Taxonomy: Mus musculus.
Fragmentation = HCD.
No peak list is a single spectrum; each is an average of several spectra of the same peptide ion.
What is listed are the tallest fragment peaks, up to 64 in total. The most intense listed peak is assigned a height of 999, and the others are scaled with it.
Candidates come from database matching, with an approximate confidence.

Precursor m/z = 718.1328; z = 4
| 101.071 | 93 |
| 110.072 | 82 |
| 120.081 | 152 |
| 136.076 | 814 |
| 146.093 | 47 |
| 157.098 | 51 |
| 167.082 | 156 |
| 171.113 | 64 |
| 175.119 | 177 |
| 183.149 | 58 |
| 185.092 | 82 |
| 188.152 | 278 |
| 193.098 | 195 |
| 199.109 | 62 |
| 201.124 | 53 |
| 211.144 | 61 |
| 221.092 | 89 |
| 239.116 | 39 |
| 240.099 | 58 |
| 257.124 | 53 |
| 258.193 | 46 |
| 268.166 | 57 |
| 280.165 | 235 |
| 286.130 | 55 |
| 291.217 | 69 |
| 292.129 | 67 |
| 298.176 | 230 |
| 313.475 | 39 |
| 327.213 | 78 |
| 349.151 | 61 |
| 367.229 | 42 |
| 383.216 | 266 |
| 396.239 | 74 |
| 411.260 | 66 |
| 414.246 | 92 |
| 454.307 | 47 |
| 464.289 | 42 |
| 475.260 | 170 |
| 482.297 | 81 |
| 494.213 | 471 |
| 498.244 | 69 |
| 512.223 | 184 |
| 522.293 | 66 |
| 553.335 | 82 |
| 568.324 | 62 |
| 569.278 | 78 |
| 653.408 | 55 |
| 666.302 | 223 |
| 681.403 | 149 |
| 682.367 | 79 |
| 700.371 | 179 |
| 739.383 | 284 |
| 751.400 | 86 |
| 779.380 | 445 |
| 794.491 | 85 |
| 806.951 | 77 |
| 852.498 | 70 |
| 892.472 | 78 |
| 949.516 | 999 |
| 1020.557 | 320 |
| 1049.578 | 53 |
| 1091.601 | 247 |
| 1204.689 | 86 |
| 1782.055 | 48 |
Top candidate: [iTRAQ4plex]-S[Phospho]LSPGLLGYQQPSLLAAPLGLADAHR (0.65); else [iTRAQ4plex]-SLS[Phospho]PGLLGYQQPSLLAAPLGLADAHR (0.30)
The peaks do not settle the modification site.
Source protein: Nuclear factor of activated T-cells, cytoplasmic 2 (Nfatc2, Q60591) | Residues: 759-784 | Protein's organism: Mus musculus
Interpreted peaks (best match):
101.071,imm. Q
110.072,imm. H
136.076,imm. Y
157.098,SP-CO internal
167.082,SP-H2O internal
171.113,GL internal
175.119,y1
183.149,PL-CO internal
185.092,SP internal
193.098,GY-CO internal
201.124,LS internal
211.144,PL internal
221.092,GY internal
257.124,QQ internal
268.166,PGL internal
280.165,LSP-H2O internal
292.129,YQ internal
298.176,LSP internal
327.213,b2-H3PO4
349.151,GYQ internal
383.216,y3
411.260,PSLL internal
414.246,b3-H3PO4
475.260,y9++
482.297,PSLLA internal
494.213,b3-H2O
498.244,y4
512.223,b3
553.335,PSLLAA internal
568.324,b5-H3PO4
569.278,y5
666.302,b5
681.403,b6-H3PO4
682.367,y6
739.383,y7
779.380,b6
794.491,b7-H3PO4
806.951,y16-NH3++
892.472,b7
1020.557,y10
1091.601,y11
1204.689,y12